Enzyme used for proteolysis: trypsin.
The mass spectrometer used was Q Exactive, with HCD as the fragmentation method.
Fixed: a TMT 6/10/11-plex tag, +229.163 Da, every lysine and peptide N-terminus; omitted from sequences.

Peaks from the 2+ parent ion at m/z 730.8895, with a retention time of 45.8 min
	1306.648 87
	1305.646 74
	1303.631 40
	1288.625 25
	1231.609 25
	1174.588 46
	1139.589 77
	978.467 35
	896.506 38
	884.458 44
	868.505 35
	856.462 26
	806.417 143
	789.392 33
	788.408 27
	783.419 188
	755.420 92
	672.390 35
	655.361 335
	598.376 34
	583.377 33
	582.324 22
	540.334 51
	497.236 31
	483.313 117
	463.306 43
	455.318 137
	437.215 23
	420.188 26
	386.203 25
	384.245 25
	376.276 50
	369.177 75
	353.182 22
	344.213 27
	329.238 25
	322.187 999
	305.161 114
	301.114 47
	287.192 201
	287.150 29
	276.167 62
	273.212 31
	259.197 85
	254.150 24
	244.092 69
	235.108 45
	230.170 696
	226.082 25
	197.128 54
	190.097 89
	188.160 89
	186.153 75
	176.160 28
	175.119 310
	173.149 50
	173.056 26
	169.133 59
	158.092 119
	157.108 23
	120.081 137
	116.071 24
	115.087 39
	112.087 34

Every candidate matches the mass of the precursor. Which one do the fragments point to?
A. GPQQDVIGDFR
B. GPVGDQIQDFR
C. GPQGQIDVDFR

The answer is B.

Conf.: 0.99
Marked peaks: y1+ +R = 175.119; y2+ +F = 322.187; y3+ +D = 437.215; y6+ +QIQ = 806.417; y8+ +GD = 978.467; y10+ +PV = 1174.588; b1+ +G = 287.192; b2+ +P = 384.245; b3+ +V = 483.313; b4+ +G = 540.334; b5+ +D = 655.361; b6+ +Q = 783.419; b7+ +I = 896.506; b9+ +QD = 1139.589; y1-H2O+ = 157.108; y1-NH3+ = 158.092; y2-NH3+ = 305.161; y3-NH3+ = 420.188; y6-H2O+ = 788.408; y6-NH3+ = 789.392; a1+ = 259.197; a3+ = 455.318; a6+ = 755.420; a7+ = 868.505; internal PV-CO = 169.133; internal GD = 173.056; internal PV = 197.128; internal DQ = 244.092; internal PVG = 254.150; internal GDQ = 301.114; internal PVGD = 369.177; internal PVGDQ = 497.236; imm. R-NH3 = 112.087; imm. F = 120.081; cleaved tag = 230.170